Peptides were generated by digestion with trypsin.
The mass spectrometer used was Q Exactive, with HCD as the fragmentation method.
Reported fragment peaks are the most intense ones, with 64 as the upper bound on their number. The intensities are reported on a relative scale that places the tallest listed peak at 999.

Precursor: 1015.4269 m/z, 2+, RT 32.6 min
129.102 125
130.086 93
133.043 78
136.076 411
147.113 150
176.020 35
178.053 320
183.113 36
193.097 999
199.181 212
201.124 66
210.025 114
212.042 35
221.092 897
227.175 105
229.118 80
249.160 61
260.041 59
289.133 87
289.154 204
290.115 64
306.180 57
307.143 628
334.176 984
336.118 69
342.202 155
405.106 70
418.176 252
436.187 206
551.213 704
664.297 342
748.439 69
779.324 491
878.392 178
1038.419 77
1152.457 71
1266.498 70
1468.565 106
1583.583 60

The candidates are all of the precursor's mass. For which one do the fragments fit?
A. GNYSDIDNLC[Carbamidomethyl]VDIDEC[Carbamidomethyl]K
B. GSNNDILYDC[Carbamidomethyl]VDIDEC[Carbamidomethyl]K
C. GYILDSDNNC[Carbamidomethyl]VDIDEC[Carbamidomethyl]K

Answer: C
Matched b and y fragment ions: 9 for A, 9 for B and 14 for C.

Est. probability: 99%
Fragment assignments: 129.102 -> y1-H2O, 130.086 -> y1-NH3, 133.043 -> imm(C(cam)), 136.076 -> imm(Y), 147.113 -> y1, 193.097 -> a2, 199.181 -> int(IL-CO), 201.124 -> int(LD-CO), 221.092 -> b2, 227.175 -> int(IL), 229.118 -> int(LD), 289.133 -> y2-H2O, 290.115 -> y2-NH3, 306.180 -> a3, 307.143 -> y2, 334.176 -> b3, 342.202 -> int(ILD), 405.106 -> int(DEC[Carbamidomethyl]), 418.176 -> y3-H2O, 436.187 -> y3, 551.213 -> y4, 664.297 -> y5, 779.324 -> y6, 878.392 -> b8, 1038.419 -> y8, 1152.457 -> b10, 1266.498 -> y10, 1468.565 -> y12, 1583.583 -> y13